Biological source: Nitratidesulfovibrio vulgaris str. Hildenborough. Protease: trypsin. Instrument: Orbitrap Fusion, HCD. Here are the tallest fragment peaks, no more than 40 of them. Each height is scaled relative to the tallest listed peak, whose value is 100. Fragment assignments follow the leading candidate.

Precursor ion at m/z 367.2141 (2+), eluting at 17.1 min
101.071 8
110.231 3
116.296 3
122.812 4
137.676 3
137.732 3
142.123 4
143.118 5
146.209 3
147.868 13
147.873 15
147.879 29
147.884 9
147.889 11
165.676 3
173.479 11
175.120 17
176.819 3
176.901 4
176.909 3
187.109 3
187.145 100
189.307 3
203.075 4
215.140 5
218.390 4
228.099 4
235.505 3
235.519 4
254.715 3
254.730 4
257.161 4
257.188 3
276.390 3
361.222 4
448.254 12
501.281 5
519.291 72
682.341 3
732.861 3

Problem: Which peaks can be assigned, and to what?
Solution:
mz,ion
175.120,y(1)
187.109,internal SV
187.145,a(2)
215.140,b(2)
257.161,y(2)-NH3
361.222,y(3)
448.254,y(4)
501.281,y(5)-H2O
519.291,y(5)

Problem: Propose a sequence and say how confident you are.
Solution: TIASSVR (high, 95%)